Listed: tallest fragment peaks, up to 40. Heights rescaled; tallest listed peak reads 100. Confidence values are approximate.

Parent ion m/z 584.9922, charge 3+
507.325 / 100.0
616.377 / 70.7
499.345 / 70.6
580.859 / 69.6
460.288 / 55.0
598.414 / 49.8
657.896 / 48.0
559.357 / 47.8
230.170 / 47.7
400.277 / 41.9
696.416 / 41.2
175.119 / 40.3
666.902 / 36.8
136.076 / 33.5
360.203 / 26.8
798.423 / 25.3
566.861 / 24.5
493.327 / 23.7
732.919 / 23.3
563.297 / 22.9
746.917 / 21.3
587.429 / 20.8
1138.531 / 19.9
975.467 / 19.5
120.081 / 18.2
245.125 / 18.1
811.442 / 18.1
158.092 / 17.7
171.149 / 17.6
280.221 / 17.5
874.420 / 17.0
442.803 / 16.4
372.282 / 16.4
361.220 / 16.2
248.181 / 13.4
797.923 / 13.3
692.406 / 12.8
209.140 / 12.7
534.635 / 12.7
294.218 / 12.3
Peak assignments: 136.076 -> immonium Y, 158.092 -> y1-NH3, 175.119 -> y1, 230.170 -> whole tag, 360.203 -> y6++, 372.282 -> a2, 400.277 -> b2, 499.345 -> b3, 563.297 -> y5, 598.414 -> b4, 874.420 -> y8-NH3, 975.467 -> y9-NH3, 1138.531 -> y10-NH3
Candidate: (tmt)-GIVVYTGDRTVMGR
Chance of being right: 90%
Mods: a TMT 6/10/11-plex tag on the N-terminus
Elemental formula: C73[13C]4H130N21[15N]O22S
Monoisotopic mass: 1751.9555 Da
Precursor mass error: -0.4 ppm
Explained intensity: 34%
Bond coverage: 6 of 13
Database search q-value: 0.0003
Protein match: Sodium/potassium-transporting ATPase subunit alpha-1 (Atp1a1, P06685)
Protein positions: 256-269
Organism: Rattus norvegicus
Neutral mass: 1751.955 Da
Residues whose order the peaks leave open: G1-I2, Y5-D8, T10-G13

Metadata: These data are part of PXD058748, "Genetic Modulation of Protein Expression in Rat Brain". The sample was sourced from Rattus norvegicus. Experimental condition: material: whole brain. The digestion used trypsin. Run on Orbitrap Fusion, fragmented with HCD.